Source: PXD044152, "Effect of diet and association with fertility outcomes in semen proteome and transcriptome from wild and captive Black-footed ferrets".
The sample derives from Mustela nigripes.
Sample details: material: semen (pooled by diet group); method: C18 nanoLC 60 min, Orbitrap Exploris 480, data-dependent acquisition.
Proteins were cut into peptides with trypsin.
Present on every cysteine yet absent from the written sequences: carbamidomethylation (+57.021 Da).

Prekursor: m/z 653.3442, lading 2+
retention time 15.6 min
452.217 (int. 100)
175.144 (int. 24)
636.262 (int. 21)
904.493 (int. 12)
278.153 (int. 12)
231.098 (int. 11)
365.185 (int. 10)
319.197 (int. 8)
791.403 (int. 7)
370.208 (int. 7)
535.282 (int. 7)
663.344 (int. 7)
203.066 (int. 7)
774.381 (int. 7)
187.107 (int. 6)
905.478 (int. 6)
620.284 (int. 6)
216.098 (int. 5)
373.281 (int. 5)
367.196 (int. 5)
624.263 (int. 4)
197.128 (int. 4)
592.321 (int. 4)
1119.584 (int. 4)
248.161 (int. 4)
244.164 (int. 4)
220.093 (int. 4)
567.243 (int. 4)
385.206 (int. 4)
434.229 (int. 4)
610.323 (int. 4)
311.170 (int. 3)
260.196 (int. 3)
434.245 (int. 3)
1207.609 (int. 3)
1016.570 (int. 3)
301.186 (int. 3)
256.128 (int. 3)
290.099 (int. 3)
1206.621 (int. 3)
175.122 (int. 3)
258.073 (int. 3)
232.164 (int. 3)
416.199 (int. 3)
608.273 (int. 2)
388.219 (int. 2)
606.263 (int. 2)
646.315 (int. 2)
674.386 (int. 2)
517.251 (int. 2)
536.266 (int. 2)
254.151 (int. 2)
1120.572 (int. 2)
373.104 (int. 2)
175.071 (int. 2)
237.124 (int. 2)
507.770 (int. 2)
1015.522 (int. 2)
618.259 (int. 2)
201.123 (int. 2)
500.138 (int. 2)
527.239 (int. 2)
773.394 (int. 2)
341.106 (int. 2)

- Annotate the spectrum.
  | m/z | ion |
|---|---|
| 248.161 | y2 |
| 434.245 | y3 |
| 535.282 | y4 |
| 663.344 | y5 |
| 791.403 | y6 |
| 904.493 | y7 |
| 1119.584 | y9 |
| 1206.621 | y10 |
| 187.107 | b2 |
| 646.315 | y5-NH3 |
| 773.394 | y6-H2O |
| 774.381 | y6-NH3 |
| 1015.522 | y8-NH3 |
| 507.770 | y8-H2O++ |
| 256.128 | b3-H2O |

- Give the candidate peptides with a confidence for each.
  VSSQLQQTWTK
Confidence in the match: 99%
Other candidates: -

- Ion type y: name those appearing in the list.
  y2, y3, y4, y5, y6, y7, y9 and y10.